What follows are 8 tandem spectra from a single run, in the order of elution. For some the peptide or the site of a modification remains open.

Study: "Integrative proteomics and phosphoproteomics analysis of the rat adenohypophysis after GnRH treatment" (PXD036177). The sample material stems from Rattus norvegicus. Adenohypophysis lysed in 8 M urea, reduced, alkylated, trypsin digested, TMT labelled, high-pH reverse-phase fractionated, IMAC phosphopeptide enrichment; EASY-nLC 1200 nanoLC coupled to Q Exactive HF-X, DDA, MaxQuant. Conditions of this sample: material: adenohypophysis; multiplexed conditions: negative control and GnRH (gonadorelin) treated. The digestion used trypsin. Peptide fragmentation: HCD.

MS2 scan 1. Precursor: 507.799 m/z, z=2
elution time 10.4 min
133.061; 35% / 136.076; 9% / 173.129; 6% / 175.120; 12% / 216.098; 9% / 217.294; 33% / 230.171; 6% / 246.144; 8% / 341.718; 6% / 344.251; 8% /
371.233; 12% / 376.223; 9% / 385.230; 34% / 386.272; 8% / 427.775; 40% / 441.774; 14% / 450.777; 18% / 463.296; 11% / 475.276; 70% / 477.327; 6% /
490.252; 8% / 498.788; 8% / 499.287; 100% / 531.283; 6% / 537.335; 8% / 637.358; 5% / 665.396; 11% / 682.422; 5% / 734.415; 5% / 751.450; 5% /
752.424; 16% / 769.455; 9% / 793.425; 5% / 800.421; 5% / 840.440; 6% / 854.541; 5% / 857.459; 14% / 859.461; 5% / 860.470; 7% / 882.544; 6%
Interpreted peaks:
133.061: y1
246.144: y2
386.272: b1
682.422: b4
341.718: b4^2
769.455: b5
385.230: b5^2
882.544: b6
441.774: b6^2
537.335: b3-NH3
665.396: b4-NH3
751.450: b5-H2O
752.424: b5-NH3
376.223: b5-H2O^2
854.541: a6
498.788: prec-H2O^2
499.287: prec-NH3^2
216.098: int(QS)
230.171: cleaved tag
Best candidate: [TMT6plex]-RPAQSIN - 85%
Mods: a TMT 6/10/11-plex tag on the N-terminus | Chemical formula: C40[13C]4H76N13[15N]O13 | Protein: Aly/REF export factor (Alyref, M0RBB1) | Location: 190-196 | Order taken from the database: P2-Q4

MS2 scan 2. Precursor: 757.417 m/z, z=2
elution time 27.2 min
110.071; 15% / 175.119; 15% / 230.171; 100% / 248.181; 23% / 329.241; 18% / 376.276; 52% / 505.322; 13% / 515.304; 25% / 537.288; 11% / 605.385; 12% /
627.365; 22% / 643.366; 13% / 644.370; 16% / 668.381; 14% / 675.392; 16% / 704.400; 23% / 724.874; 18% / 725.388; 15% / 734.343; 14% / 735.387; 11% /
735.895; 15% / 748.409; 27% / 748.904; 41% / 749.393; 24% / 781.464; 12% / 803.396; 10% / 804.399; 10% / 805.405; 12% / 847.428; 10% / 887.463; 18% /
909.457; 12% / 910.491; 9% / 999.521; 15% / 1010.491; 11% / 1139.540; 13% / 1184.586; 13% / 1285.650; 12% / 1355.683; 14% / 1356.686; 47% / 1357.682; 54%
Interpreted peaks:
376.276: y1
605.385: y3
999.521: y7
329.241: b1
515.304: b3
909.457: b7
1010.491: b8
748.409: prec-H2O^2
748.904: prec-NH3^2
230.171: cleaved tag
Best candidate: [TMT6plex]-VADISGDTQK[TMT6plex] and a sodium ion in place of a proton (+21.982 Da), position not fixed by the fragments - 90%
Protein: Staphylococcal nuclease domain-containing protein 1 (Snd1, Q66X93) | Location: 503-512

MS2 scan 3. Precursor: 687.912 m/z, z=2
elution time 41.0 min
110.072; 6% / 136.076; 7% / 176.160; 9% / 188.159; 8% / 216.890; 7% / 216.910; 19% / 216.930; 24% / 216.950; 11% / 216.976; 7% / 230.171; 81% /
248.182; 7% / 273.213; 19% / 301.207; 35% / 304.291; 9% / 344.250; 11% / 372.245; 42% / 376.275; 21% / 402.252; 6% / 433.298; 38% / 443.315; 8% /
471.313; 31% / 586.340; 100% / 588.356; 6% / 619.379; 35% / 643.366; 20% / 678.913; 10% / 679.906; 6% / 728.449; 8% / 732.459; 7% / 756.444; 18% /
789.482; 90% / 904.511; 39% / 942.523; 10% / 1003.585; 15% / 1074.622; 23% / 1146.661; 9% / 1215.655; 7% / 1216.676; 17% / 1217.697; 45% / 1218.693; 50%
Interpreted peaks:
376.275: y1
433.298: y2
619.379: y3
732.459: y4
789.482: y5
904.511: y6
1003.585: y7
1074.622: y8
301.207: b1
372.245: b2
471.313: b3
586.340: b4
643.366: b5
756.444: b6
942.523: b7
273.213: a1
344.250: a2
443.315: a3
728.449: a6
678.913: prec-H2O^2
230.171: cleaved tag
Best candidate: [TMT6plex]-AAVN[Deamidated]GLWGK[TMT6plex] - 99%
Mods: a TMT 6/10/11-plex tag on the N-terminus, deamidation on N4 and a TMT 6/10/11-plex tag on K9 | Chemical formula: C58[13C]8H105N13[15N]2O16 | Order taken from the database: none

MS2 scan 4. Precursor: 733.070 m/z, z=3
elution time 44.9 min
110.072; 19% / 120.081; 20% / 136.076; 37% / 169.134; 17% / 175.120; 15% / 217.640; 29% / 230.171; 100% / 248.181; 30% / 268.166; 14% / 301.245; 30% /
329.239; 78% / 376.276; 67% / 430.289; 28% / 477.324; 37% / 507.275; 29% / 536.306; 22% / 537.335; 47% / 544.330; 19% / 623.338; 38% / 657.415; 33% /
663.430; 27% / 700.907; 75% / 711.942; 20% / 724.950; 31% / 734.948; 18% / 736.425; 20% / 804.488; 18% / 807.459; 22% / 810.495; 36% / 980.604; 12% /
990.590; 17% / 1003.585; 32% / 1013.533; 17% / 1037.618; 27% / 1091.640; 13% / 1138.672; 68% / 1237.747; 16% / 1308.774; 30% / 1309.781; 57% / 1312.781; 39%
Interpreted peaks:
376.276: y1
536.306: y2
623.338: y3
736.425: y4
807.459: y5
1003.585: y7
537.335: b3
1013.533: b7-H2O
507.275: b7-H2O^2
268.166: int(VAP)
110.072: imm(H)
120.081: imm(F)
136.076: imm(Y)
230.171: cleaved tag
Best candidate: [TMT6plex]-HVAPYFSYPVALSC[Carbamidomethyl]K[TMT6plex] - 98%
Mods: a TMT 6/10/11-plex tag on the N-terminus, carbamidomethylation on C14 and a TMT 6/10/11-plex tag on K15 | Chemical formula: C98[13C]8H159N21[15N]2O25S | Protein: Thyrotropin subunit beta (Tshb, P04652) | Location: 90-104 | Order taken from the database: H1-A3, P4-Y8, P9-V10

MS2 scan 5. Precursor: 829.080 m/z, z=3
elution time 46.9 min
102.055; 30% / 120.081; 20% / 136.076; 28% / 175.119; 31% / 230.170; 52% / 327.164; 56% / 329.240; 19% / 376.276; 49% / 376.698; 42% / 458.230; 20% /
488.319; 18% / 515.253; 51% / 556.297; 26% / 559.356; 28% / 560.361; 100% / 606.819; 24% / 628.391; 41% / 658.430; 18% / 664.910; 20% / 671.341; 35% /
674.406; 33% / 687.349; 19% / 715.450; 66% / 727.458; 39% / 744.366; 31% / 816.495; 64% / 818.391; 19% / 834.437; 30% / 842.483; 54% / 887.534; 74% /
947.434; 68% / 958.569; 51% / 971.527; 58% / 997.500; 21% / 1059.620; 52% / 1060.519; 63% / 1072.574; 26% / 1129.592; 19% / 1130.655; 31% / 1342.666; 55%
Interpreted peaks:
376.276: y1
560.361: y3
674.406: y4
834.437: y5
997.500: y6
687.349: b4
818.391: b5
947.434: b6
1060.519: b7
102.055: imm(E)
136.076: imm(Y)
230.170: cleaved tag
Best candidate: [TMT6plex]-DLDNMELIENAYC[Carbamidomethyl]NPSK[TMT6plex] at M+1 - 99%
Mods: a TMT 6/10/11-plex tag on the N-terminus, carbamidomethylation on C13 and a TMT 6/10/11-plex tag on K17 | Chemical formula: C100[13C]8H172N24[15N]2O36S2 | Protein: Protein mono-ADP-ribosyltransferase PARP12 (Parp12, A6IET7) | Location: 316-332 | Order taken from the database: D1-N4, I8-A11, P15-S16

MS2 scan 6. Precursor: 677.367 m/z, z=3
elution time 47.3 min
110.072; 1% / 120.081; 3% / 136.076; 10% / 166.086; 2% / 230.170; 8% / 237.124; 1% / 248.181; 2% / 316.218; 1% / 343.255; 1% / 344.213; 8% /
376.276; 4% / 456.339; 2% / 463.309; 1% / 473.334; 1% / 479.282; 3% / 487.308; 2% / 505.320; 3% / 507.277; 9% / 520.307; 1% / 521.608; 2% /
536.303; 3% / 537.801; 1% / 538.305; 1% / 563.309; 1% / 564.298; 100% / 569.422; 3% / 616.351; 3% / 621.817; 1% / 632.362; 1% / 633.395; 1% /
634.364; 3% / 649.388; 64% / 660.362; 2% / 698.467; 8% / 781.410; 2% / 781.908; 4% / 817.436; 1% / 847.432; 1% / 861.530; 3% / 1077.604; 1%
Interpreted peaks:
376.276: y1
505.320: y2
634.364: y3
343.255: b1
456.339: b2
569.422: b3
698.467: b4
861.530: b5
1077.604: b7
487.308: y2-H2O
616.351: y3-H2O
136.076: imm(Y)
230.170: cleaved tag
Best candidate: [TMT6plex]-LLLEYTDS[Dehydrated]SYEEK[TMT6plex] - 15%; else [TMT6plex]-LLLEYTDSS[Dehydrated]YEEK[TMT6plex] - 15%
Localization is not certain.

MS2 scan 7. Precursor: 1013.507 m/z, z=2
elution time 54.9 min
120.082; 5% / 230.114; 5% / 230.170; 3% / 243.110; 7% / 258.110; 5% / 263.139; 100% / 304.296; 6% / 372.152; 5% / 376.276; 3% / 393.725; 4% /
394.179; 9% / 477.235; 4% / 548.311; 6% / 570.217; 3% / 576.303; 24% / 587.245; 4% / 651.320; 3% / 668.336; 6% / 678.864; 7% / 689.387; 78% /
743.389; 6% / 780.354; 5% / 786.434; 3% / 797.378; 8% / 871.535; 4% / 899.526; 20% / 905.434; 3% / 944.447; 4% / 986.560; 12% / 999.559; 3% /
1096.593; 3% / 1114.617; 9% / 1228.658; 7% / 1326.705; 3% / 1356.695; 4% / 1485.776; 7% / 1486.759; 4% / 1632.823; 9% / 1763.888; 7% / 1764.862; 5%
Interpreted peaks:
263.139: y2
394.179: y3
477.235: b2
576.303: b3
689.387: b4
786.434: b5
899.526: b6
986.560: b7
1114.617: b8
1228.658: b9
1485.776: b11
1632.823: b12
1763.888: b13
1096.593: b8-H2O
548.311: a3
871.535: a6
230.114: int(QE-CO)
243.110: int(QN)
258.110: int(QE)
372.152: int(NQE)
668.336: int(PLSQNQ)
120.082: imm(F)
230.170: cleaved tag
Best candidate: [TMT6plex]-C[Carbamidomethyl]SVLPLSQNQEFMPF - 99%
Mods: a TMT 6/10/11-plex tag on the N-terminus and carbamidomethylation on C1 | Chemical formula: C88[13C]4H141N20[15N]O26S2 | Protein: Glycine--tRNA ligase (Gars1, Q5I0G4) | Location: 605-619 | Order taken from the database: C1-S2, Q10-E11, P14-F15

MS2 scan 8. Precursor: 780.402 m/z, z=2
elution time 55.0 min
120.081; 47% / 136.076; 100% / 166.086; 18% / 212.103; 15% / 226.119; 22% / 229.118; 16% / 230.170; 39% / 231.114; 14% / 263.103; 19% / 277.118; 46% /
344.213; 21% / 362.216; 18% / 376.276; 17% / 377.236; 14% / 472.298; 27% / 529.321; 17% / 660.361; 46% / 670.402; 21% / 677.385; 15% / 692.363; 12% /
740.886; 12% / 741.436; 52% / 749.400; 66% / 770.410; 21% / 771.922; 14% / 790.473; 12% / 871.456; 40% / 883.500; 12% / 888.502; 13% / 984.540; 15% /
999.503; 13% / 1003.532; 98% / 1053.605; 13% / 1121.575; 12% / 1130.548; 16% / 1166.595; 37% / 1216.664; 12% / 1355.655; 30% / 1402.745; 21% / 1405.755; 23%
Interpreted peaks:
166.086: y1
472.298: b2
670.402: b4
741.436: b5
888.502: b6
1003.532: b7
1166.595: b8
277.118: y2-H2O
229.118: int(VE)
263.103: int(FD)
120.081: imm(F)
136.076: imm(Y)
230.170: cleaved tag
Best candidate: [TMT6plex]-ELPTAFDYVEF - 90%
Mods: a TMT 6/10/11-plex tag on the N-terminus | Chemical formula: C72[13C]4H107N12[15N]O22 | Order taken from the database: E1-L2, P3-T4, V9-E10